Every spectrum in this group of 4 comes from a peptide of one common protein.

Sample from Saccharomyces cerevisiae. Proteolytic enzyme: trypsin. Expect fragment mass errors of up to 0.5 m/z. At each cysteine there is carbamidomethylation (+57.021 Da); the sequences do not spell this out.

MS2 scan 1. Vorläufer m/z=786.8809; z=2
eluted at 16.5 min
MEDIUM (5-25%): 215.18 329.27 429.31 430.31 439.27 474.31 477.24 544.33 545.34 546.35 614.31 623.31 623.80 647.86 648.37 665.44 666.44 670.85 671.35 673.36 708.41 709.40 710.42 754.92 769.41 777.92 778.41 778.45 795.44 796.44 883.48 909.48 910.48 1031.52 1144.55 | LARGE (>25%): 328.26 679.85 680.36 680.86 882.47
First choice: TILTDM[Oxidation]SSYADALR [0.99]
Peak assignments: b2 215.18; b3 328.26; b4 429.31; y4 474.31; b5 544.33; y5 545.34; y5 iso1 546.35; y11-H2O 2+ 614.31; y11 2+ 623.31; y12-H2O 2+ 670.85; b6-H2O 673.36; y12 2+ 679.85; y6 708.41; y6 iso1 709.40; p-H2O 2+ 777.92; y7 795.44; y7 iso1 796.44; y8 882.47; y8 iso1 883.48; y10 1144.55

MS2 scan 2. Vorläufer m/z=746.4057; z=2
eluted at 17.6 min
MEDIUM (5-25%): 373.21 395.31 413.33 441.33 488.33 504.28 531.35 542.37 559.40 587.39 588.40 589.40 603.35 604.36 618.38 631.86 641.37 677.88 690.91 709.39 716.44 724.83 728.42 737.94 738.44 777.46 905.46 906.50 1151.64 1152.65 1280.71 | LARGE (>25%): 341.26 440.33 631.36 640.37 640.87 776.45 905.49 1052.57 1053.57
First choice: IVQVFEGTSGIDVK [0.99]
Peak assignments: b3 341.26; b4 440.33; y5 531.35; a5 559.40; b5 587.39; y6 618.38; y12-H2O 2+ 631.36; y12 2+ 640.37; b6 716.44; y8 776.45; y8 iso1 777.46; y9 905.49; y9 iso1 906.50; y10 1052.57; y11 1151.64; y11 iso1 1152.65

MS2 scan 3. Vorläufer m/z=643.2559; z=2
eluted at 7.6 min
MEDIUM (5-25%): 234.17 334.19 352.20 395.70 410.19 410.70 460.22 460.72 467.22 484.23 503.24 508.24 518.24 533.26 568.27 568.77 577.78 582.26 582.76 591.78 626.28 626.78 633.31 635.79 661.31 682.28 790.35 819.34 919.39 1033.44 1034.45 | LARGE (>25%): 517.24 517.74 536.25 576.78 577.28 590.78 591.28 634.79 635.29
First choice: DVHDGHEENFS [0.99]
Peak assignments: b3-H2O 334.19; b3 352.20; b7 2+ 395.70; y7 2+ 410.19; b8 2+ 460.22; b4 467.22; b9-H2O 2+ 508.24; b9 2+ 517.24; y9 2+ 536.25; y10-H2O 2+ 576.78; b10 2+ 590.78; a6 633.31; b6 661.31; b7 790.35; y7 819.34; b8 919.39; b9 1033.44

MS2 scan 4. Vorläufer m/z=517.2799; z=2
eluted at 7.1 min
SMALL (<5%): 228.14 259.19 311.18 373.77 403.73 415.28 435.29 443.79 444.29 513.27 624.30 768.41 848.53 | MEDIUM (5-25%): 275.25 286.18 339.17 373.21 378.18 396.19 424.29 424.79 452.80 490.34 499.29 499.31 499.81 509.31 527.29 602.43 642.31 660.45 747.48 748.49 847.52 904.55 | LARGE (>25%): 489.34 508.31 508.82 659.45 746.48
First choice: EGTSGIDVKK [0.99]
Peak assignments: y2 275.25; y7 2+ 373.77; y8 2+ 424.29; y9 2+ 452.80; y4 489.34; y4 iso1 490.34; p-H2O 2+ 508.31; b6-H2O 527.29; y5 602.43; b7-H2O 642.31; y6 659.45; y6 iso1 660.45; y7 746.48; y7 iso1 747.48; y8 847.52; y8 iso1 848.53; y9 904.55

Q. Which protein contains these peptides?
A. V-type proton ATPase subunit B (VMA2, P16140).

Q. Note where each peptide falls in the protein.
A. IVQVFEGTSGIDVK (76-89), EGTSGIDVKK (81-90), DVHDGHEENFS (199-209), TILTDMSSYADALR (276-289).

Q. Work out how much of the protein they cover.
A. The peptides include 40 of the 517 residues of the protein (8%).